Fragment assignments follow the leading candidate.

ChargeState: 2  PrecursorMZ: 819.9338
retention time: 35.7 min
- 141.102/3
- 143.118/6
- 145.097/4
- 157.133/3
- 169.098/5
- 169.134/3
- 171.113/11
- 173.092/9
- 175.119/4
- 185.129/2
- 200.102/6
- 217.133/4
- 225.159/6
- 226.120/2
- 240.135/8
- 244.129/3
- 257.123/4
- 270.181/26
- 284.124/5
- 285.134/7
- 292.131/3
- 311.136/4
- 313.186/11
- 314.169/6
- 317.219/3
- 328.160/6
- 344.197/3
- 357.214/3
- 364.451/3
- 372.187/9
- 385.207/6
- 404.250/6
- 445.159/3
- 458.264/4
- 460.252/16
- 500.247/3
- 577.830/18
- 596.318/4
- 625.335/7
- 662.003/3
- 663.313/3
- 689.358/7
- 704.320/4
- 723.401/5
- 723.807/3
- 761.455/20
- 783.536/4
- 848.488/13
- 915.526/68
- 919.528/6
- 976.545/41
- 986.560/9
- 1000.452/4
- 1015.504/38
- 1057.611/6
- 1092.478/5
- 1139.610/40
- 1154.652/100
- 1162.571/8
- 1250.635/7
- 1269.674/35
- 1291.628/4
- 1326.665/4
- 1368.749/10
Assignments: 976.545 [y10]; 1139.610 [y11]; 761.455 [y7]; 848.488 [y8]; 173.092 [b2]; 372.187 [b4]; 689.358 [y13-18^2]; 625.335 [y12-18^2]; 1250.635 [y12-17]; 919.528 [y9]; 404.250 [y4]; 328.160 [int AQQ]; 145.097 [a2]; 663.313 [b6]; 500.247 [b5]; 292.131 [int YGA]; 317.219 [y3]; 244.129 [b3]; 226.120 [b3-18]
Possible sequences:
1. TAAQQYGASPFLSGLK	90%
Elemental formula: C74H115N19O23
Calculated monoisotopic mass: 1637.8413 Da
Error: +7.2 ppm
Bonds covered: 10 of 15
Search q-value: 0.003
Order taken from the database: T1-A2, P10-L12, G14-K16

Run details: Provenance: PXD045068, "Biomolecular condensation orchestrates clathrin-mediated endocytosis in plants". Species: Arabidopsis thaliana. PSB-D Arabidopsis cell suspension cultures expressing AtEH1-linker-TurboID; biotinylated proteins streptavidin-enriched and digested; LC-MS/MS on Q Exactive; Mascot search; enrichment scored against unrelated-bait TurboID datasets. Sample conditions: strain: PSB-D; material: cell suspension culture. Protein cleavage by trypsin. Instrument used: Q Exactive.